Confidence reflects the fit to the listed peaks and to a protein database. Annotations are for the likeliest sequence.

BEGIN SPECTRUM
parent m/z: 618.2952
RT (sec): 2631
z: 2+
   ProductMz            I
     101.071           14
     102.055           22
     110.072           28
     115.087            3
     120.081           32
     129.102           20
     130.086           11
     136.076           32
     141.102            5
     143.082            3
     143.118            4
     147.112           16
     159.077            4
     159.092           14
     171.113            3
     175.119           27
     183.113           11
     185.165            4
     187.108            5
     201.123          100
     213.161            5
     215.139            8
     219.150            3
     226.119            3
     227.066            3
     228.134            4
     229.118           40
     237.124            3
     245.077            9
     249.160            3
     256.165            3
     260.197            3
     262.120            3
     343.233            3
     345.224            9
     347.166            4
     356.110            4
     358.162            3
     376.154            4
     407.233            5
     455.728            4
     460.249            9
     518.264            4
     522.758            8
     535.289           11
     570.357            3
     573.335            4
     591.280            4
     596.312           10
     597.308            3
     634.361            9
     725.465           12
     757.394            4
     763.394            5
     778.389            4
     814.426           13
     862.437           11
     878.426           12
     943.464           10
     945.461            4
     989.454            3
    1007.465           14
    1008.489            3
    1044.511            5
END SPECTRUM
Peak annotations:
147.112 y1
260.197 y2
407.233 y3
535.289 y4
634.361 y5
763.394 y6
878.426 y7
1007.465 y8
229.118 b2
358.162 b3
129.102 y1-H2O
130.086 y1-NH3
343.233 y3-CH4SO
518.264 y4-NH3
570.357 y5-CH4SO
814.426 y7-CH4SO
989.454 y8-H2O
201.123 a2
101.071 immonium Q
102.055 immonium E
Rank 1: DLEDEVQM(+15.99)LK [99%]
Mass error: +0.6 ppm | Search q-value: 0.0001 | Taxon: Mus musculus | Measured neutral mass: 1234.576 Da | Residues whose order the peaks leave open: D1-L2

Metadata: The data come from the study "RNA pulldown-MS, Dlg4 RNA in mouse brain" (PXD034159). The sample was prepared from Mus musculus. Recorded for this sample: material: brain lysate; extract: RNA pulldown eluate (biotin elution). Protease: trypsin. Mass spectrometer used: Q Exactive HF.